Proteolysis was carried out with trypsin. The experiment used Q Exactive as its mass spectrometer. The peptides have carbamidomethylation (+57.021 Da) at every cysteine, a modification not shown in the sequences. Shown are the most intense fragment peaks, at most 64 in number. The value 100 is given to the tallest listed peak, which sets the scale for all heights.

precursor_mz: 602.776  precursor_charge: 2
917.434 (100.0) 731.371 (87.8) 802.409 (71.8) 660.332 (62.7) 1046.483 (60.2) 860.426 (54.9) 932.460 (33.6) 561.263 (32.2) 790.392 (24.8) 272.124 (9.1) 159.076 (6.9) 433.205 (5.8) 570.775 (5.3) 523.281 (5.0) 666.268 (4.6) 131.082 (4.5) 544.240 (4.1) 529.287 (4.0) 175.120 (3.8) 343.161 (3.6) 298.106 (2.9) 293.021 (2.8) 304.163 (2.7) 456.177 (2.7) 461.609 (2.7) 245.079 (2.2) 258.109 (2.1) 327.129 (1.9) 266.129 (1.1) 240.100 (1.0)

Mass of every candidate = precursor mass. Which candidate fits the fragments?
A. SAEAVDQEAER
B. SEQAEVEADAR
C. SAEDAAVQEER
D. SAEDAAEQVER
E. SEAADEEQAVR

Candidate C.

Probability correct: 99%
Marked peaks: [(917.43, "y8"), (731.37, "y6"), (802.41, "y7"), (660.33, "y5"), (1046.48, "y9"), (561.26, "y4"), (159.08, "b2"), (433.21, "y3"), (131.08, "a2"), (544.24, "y4-17"), (175.12, "y1"), (304.16, "y2"), (456.18, "b5-18"), (245.08, "internal ED"), (258.11, "internal QE"), (240.10, "internal QE-18")]